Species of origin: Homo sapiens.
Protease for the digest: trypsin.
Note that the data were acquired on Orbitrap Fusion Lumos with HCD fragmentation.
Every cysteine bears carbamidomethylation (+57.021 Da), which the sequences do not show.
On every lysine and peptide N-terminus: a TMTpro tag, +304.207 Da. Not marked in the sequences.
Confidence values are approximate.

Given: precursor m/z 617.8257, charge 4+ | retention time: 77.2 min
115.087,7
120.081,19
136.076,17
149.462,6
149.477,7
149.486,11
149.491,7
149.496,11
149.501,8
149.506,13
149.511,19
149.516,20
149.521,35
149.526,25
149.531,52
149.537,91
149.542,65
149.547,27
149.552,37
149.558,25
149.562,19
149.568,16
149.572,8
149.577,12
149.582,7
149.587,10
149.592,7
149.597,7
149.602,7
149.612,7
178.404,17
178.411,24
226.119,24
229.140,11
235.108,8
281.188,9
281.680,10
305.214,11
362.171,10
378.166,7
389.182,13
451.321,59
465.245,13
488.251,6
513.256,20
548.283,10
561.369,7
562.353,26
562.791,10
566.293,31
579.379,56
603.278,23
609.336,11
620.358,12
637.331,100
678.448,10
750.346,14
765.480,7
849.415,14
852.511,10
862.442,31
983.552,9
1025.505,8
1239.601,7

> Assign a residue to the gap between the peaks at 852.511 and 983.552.
The match is methionine (M): gap 131.041, residue mass 131.040.

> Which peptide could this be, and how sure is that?
CTAPQYVDFVMSSVQK
Posterior probability: 99%
Also possible: none in contention

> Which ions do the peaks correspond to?
120.081  imm(F)
136.076  imm(Y)
281.680  y2-NH3²⁺
305.214  cleaved tag
362.171  int(VDF)
378.166  int(YVD)
389.182  int(PQY)
451.321  y1
465.245  b1
488.251  int(PQYV)
548.283  b2-H2O
561.369  y2-H2O
562.353  y2-NH3
566.293  b2
579.379  y2
603.278  int(PQYVD)
609.336  a3
637.331  b3
678.448  y3
750.346  int(PQYVDF)
765.480  y4
852.511  y5
862.442  b5
983.552  y6
1025.505  b6
1239.601  b8

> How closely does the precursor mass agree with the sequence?
Computed m/z 617.8257, giving 0.0 ppm error.

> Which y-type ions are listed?
y1, y2, y3, y4, y5 and y6.

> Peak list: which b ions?
b1, b2, b3, b5, b6 and b8.